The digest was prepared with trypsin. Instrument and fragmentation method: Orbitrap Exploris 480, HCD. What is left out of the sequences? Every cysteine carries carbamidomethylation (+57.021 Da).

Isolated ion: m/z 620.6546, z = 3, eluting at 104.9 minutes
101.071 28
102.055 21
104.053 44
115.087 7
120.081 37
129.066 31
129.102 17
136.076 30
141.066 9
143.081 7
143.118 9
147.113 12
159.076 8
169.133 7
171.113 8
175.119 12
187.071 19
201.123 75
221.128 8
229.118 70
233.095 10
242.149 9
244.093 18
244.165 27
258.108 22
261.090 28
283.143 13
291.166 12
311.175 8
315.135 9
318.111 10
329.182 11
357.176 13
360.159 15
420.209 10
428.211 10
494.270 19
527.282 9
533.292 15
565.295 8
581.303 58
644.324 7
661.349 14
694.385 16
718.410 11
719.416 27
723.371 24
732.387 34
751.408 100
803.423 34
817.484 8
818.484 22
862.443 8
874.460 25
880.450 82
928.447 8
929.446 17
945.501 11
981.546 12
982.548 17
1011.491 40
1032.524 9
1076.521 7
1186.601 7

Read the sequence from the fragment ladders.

At charge 3+, a precursor m/z of 620.6546 gives a neutral mass of 1858.942 Da.

y ladder from the C-terminus, baseline water + proton = 19.018:
y1 147.113: +128.095 = K
y3 291.166: +144.053 = a gap consistent with G + S
y4 420.209: +129.043 = E
y5 533.292: +113.083 = L/I
y6 661.349: +128.057 = Q
y7 732.387: +71.038 = A
y8 803.423: +71.036 = A
y9 874.460: +71.037 = A
y10 945.501: +71.041 = A
y11 1032.524: +87.023 = S
y13 1186.601: +154.077 = a gap consistent with G + P
The last y ion falls 673.35 short of MH+, which corresponds to a gap that this step does not resolve

b ladder from the N-terminus, baseline proton = 1.007:
b? 187.071: +186.064 = a gap consistent with W, or A + D, or E + G
b? 244.093: +57.022 = G
b? 357.176: +113.083 = L/I
b? 428.211: +71.035 = A
b? 527.282: +99.071 = V

Joining the ladders at b 527.282 and y 1186.601: 147.07 = F

Together the steps give [186.064]GLAVF[154.077]SAAAAQLE[144.053]K, with each open stretch written as its mass. L stands for leucine or isoleucine, which have the same mass.

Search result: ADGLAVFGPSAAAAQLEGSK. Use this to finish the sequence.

186.064 = AD (calculated 186.064)
154.077 = GP (calculated 154.074)
144.053 = GS (calculated 144.053)
The whole peptide comes to 1858.942 Da, against 1858.942 measured.

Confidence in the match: 99%
Peak labels: 101.071 = immonium Q; 102.055 = immonium E; 120.081 = immonium F; 129.102 = y1-H2O; 147.113 = y1; 159.076 = a2; 187.071 = b2; 242.149 = int(GLA); 244.093 = b3; 291.166 = y3; 329.182 = a4; 357.176 = b4; 420.209 = y4; 428.211 = b5; 527.282 = b6; 533.292 = y5; 565.295 = y12^2; 644.324 = y6-NH3; 661.349 = y6; 732.387 = y7; 803.423 = y8; 874.460 = y9; 945.501 = y10; 1032.524 = y11; 1186.601 = y13